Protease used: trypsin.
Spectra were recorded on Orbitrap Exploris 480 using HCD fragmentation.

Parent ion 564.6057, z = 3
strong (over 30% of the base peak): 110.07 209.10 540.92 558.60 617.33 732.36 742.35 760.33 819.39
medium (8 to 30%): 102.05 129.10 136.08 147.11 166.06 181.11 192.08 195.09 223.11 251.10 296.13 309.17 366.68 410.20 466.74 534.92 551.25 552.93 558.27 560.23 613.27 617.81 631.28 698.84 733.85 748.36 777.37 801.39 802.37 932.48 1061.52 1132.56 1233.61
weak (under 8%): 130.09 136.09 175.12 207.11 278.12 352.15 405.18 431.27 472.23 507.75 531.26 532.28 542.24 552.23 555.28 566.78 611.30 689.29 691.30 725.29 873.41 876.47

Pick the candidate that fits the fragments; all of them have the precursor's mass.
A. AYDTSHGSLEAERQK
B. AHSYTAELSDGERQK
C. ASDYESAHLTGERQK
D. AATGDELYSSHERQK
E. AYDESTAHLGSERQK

Answer: B

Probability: 99%
Labelled peaks:
102.05	Imm-E
110.07	Imm-H
129.10	y(1)-H2O
130.09	y(1)-NH3
136.08	Imm-Y
147.11	y(1)
181.11	a(2)
209.10	b(2)
223.11	internal SY-CO
251.10	internal SY
278.12	b(3)-H2O
296.13	b(3)
309.17	y(5) 2+
352.15	internal SYT
366.68	y(6) 2+
410.20	y(7) 2+
431.27	y(3)
466.74	y(8) 2+
531.26	y(9) 2+
540.92	y(14) 3+
542.24	b(5)-H2O
558.27	y(10)-NH3 2+
558.60	p-H2O 3+
566.78	y(10) 2+
613.27	b(6)-H2O
617.33	y(5)
631.28	b(6)
698.84	y(12) 2+
732.36	y(6)
733.85	y(13)-NH3 2+
742.35	y(13) 2+
760.33	b(7)
801.39	y(7)-H2O
802.37	y(7)-NH3
819.39	y(7)
873.41	b(8)
932.48	y(8)
1061.52	y(9)
1132.56	y(10)
1233.61	y(11)